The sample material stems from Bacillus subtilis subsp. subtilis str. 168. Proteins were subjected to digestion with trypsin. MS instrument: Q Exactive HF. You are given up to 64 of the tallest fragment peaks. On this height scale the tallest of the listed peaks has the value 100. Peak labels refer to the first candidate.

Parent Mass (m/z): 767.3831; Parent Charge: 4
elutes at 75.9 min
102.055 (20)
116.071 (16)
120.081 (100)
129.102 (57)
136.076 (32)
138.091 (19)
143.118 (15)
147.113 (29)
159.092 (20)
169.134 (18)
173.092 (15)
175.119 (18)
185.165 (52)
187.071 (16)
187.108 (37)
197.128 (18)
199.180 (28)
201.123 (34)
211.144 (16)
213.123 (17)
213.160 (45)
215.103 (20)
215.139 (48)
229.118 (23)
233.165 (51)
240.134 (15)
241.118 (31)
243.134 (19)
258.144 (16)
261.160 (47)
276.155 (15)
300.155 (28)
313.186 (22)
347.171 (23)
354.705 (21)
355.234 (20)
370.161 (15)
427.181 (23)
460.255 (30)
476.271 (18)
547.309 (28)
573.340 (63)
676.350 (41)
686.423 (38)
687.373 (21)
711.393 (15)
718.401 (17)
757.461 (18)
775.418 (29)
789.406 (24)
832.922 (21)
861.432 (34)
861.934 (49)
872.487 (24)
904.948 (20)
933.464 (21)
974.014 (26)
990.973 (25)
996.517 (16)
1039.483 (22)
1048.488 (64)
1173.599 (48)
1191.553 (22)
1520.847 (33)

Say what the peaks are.
147.113,y1 +K
276.155,y2 +E
476.271,y4 +TV
547.309,y5 +A
676.350,y6 +E
775.418,y7 +V
1173.599,y11
789.406,y14++ +FEK
832.922,y15++ +S
861.432,y16++ +G
904.948,y17++ +S
933.464,y18++ +G
990.973,y19++ +D
1048.488,y20++ +D
261.160,b2 +IF
460.255,b4 +AQ
573.340,b5 +L
686.423,b6 +I
757.461,b7 +A
872.487,b8 +D
129.102,y1-H2O
258.144,y2-H2O
1039.483,y20-H2O++
233.165,a2
173.092,int. AT
187.071,int. AD
187.108,int. SV
201.123,int. TV
215.103,int. DV
229.118,int. VE
300.155,int. IAD
313.186,int. AQL
347.171,int. FAQ
355.234,int. QLI
102.055,E immonium
120.081,F immonium
861.934,y16++ 13C

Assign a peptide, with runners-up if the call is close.
* IFAQLIADVDDGSGSFEKPDSVVEATVEK, 0.99

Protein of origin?
Penicillin-binding protein 1A/1B (ponA, P39793), residues 635 to 663.

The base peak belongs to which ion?
Peak at m/z 120.081, assigned F immonium: the immonium ion of phenylalanine.

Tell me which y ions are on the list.
y1, y2, y4, y5, y6, y7, y11, y14, y15, y16, y17, y18, y19 and y20.